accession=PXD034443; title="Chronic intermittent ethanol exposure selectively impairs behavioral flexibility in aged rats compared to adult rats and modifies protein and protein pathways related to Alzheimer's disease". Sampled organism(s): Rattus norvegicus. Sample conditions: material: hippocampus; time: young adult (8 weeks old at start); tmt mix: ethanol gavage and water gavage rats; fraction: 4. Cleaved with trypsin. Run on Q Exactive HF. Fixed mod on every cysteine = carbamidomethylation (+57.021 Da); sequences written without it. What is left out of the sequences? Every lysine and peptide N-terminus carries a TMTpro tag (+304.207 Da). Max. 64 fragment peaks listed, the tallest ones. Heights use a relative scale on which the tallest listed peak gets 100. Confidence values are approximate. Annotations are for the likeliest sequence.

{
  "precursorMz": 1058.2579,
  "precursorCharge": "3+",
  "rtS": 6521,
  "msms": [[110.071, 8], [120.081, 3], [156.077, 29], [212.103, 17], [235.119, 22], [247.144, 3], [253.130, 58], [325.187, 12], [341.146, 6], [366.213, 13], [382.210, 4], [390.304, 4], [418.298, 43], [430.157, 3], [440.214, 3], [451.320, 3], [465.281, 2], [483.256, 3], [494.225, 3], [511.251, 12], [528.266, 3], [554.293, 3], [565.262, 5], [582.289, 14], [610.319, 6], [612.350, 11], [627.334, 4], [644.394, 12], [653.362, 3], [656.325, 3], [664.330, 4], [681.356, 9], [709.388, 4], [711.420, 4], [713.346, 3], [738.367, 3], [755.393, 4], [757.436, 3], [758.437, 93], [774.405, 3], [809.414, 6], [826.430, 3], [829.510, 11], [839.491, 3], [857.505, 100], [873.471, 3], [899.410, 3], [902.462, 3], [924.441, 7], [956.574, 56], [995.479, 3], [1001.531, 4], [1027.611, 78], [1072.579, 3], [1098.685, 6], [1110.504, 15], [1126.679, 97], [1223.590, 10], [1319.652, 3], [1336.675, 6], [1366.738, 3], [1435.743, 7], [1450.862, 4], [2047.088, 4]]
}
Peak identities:
y1+: 156.08
y2+: 253.13
y3+: 366.21
y4+: 465.28
y5+: 612.35
y6+: 711.42
y12+: 1366.74
y19+: 2047.09
b1+: 418.30
b3+: 644.39
b4+: 758.44
b5+: 857.51
b6+: 956.57
b7+: 1027.61
b8+: 1126.68
b11+: 1450.86
y2-H2O+: 235.12
b5-H2O+: 839.49
a1+: 390.30
a5+: 829.51
a8+: 1098.69
internal-PN: 212.10
internal-VF: 247.14
internal-PNL: 325.19
internal-PEN: 341.15
internal-AVPN: 382.21
internal-QDAD: 430.16
internal-PENV: 440.21
internal-PNLGE: 511.25
internal-PNLGEA: 582.29
internal-PENVVA: 610.32
immonium H: 110.07
immonium F: 120.08
Top hit: LPENVVAVPNLGEAVQDADLLVFVIPH
Reliability: very high
PTMs: only the fixed ones
Calculated monoisotopic mass: 3171.7504 Da
Error: +0.5 ppm
Share of listed intensity explained: 84%
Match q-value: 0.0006
Observed mass: 3171.752 Da